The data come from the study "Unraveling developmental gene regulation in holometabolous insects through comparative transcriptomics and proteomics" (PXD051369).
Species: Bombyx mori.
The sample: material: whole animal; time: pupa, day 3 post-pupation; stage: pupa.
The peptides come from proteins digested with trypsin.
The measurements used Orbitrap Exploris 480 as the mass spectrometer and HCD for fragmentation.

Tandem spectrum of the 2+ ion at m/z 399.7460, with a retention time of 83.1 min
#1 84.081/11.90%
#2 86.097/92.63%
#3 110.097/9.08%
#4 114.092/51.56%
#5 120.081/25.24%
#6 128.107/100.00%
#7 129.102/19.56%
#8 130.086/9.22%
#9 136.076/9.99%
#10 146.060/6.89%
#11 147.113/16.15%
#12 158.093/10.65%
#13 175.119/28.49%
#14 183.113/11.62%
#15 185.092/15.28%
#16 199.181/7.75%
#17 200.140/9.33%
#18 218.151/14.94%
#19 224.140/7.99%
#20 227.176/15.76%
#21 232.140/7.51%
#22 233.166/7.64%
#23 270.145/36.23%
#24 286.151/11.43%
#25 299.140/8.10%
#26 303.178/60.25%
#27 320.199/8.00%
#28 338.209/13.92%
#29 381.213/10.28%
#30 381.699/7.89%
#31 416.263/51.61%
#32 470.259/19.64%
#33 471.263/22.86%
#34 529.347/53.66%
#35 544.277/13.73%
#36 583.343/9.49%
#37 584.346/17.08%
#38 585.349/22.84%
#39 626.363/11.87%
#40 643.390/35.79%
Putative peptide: [Delta:H(2)C(2)]-KDIALGR, 0.35
What each peak is: Imm-K-NH3 at 84.081 | Imm-L/I at 86.097 | y1-NH3 at 158.093 | y1 at 175.119 | y2 at 232.140 | b2 at 270.145 | y4 at 416.263 | y5 at 529.347 | y6-H2O at 626.363